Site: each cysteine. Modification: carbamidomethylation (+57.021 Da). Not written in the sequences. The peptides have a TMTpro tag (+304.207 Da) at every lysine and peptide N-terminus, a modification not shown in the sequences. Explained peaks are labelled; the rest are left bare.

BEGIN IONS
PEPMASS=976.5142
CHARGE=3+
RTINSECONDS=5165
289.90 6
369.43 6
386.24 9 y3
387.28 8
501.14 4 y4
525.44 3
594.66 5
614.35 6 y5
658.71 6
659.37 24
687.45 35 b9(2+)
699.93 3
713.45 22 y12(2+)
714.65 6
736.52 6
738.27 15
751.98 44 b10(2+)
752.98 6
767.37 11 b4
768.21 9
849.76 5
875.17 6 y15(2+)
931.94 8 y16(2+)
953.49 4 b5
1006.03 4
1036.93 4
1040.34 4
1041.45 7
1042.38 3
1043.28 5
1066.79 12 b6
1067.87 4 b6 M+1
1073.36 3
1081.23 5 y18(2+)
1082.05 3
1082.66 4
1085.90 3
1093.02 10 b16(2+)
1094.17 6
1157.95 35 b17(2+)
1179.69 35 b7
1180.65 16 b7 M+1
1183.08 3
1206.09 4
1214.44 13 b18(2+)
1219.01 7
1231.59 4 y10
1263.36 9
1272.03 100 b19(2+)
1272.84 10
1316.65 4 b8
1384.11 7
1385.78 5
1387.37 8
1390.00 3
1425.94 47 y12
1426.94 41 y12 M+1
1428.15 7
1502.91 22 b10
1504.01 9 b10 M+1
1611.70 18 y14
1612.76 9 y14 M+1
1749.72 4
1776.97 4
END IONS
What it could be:
* FLSDWILHGEPPFDLIELDPNR (very high)
Mass error: +0.6 ppm | Explained intensity: 70% | Protein: Dimethylglycine dehydrogenase, mitochondrial (Dmgdh, Q9DBT9) | Species: Mus musculus | Neutral mass: 2926.521 Da | Order taken from the database: F1-D4, F13-I16, P20-R22

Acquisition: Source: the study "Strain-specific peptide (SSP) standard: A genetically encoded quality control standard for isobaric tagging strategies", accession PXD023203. Material from Mus musculus was analysed. Enzyme used for proteolysis: trypsin. Fragmentation was carried out by CID, with Orbitrap Eclipse as the instrument. Fragments were measured at unit resolution, so match them within 0.5 m/z.